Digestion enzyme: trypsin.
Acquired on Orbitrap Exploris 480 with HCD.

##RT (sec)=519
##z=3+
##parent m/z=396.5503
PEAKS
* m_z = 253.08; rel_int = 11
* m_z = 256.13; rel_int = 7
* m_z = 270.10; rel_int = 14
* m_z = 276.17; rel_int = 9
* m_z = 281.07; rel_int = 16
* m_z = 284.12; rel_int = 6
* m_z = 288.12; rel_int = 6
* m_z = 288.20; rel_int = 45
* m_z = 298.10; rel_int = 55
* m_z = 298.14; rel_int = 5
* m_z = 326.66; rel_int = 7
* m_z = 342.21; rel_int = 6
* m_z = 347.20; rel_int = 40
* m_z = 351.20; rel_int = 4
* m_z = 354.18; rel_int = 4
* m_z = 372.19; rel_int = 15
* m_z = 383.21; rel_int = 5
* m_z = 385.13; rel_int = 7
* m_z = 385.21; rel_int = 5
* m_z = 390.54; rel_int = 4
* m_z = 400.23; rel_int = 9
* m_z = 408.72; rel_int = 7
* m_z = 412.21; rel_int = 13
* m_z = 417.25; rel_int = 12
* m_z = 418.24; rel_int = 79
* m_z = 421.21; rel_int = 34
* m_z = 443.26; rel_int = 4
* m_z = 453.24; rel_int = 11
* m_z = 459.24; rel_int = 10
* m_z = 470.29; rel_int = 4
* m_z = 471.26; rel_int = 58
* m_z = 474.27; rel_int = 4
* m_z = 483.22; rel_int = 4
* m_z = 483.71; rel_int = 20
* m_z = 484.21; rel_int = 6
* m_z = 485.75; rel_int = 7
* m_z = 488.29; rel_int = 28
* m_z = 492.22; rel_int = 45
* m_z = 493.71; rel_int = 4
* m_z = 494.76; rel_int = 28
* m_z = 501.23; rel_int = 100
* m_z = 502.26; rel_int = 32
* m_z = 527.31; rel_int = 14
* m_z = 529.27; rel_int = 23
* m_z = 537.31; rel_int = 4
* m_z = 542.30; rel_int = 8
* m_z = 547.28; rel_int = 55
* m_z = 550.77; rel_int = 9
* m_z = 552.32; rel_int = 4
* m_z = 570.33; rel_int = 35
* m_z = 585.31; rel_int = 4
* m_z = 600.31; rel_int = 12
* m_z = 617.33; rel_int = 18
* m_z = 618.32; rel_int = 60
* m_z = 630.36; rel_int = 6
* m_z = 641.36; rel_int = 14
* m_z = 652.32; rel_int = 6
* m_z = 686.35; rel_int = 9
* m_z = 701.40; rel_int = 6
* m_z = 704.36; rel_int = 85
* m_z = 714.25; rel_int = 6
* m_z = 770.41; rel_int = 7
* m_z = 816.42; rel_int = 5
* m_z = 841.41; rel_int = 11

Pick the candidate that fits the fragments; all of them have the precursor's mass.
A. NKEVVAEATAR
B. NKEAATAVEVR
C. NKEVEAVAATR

The answer is A, NKEVVAEATAR.

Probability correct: 0.99
Ion assignments: 347.20 y3, 354.18 b3-H2O, 372.19 b3, 400.23 y4-H2O, 418.24 y4, 443.26 a4, 453.24 b4-H2O, 471.26 b4, 529.27 y5-H2O, 537.31 y10++, 547.28 y5, 552.32 b5-H2O, 570.33 b5, 600.31 y6-H2O, 618.32 y6, 641.36 b6, 770.41 b7
Likely interfering peptide: SVC[+57.0215]HSEAELR (3+), giving 288.20 y2, 417.25 y3, 488.29 y4, 617.33 y5, 704.36 y6